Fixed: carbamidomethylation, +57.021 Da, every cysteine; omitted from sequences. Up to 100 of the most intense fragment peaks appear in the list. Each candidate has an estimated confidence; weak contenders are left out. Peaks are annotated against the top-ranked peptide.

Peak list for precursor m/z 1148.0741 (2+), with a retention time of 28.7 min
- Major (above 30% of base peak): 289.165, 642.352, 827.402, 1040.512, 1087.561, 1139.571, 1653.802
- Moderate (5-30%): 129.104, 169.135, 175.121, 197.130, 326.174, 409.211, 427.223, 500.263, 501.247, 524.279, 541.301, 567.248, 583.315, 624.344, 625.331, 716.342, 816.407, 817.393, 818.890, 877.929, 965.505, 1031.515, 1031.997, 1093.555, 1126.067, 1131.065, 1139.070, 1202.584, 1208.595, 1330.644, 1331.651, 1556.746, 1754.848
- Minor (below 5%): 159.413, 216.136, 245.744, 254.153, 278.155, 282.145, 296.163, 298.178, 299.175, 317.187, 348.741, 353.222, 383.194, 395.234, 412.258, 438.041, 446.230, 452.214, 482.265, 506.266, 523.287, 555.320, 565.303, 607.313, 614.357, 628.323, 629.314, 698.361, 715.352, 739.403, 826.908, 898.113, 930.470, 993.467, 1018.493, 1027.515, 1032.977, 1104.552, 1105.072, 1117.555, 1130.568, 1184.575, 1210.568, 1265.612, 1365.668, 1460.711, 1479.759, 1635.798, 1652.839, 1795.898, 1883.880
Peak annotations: 169.135: internal PV-CO; 175.121: y1; 197.130: internal PV; 216.136: b2; 289.165: y2; 296.163: b3-NH3; 326.174: internal PVE; 395.234: b4-NH3; 412.258: b4; 427.223: internal PVET; 500.263: y4; 523.287: b5-H2O; 524.279: b5-NH3; 541.301: b5; 567.248: internal PPEQN(+0.98); 614.357: a6; 624.344: b6-H2O; 625.331: b6-NH3; 628.323: y5; 642.352: b6; 715.352: y6; 739.403: b7; 816.407: y7; 818.890: y15-NH3++; 827.402: y15++; 877.929: y16++; 965.505: b9; 1031.515: y19-H2O++; 1031.997: y19-NH3++; 1040.512: y19++; 1087.561: y10; 1093.555: b10; 1104.552: y20++; 1139.070: p-H2O++; 1139.571: p-NH3++; 1184.575: y11-H2O; 1202.584: y11; 1208.595: b11; 1265.612: b12; 1330.644: y12; 1331.651: y12 iso1; 1479.759: b14; 1556.746: y14; 1635.798: y15-H2O; 1653.802: y15; 1754.848: y16; 1795.898: b17; 1883.880: y17
Interpretation: SKPVETPPEQN(+0.98)GTLTSQPNNR
Match probability: 0.99
Not ruled out: none close
Molecular formula: C95H155N29O37 | Precursor mass error: +8.6 ppm | Share of listed intensity explained: 85% | Neutral mass: 2294.134 Da

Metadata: The sample was sourced from Homo sapiens. The enzyme used for digestion was trypsin. Fragmentation method: HCD.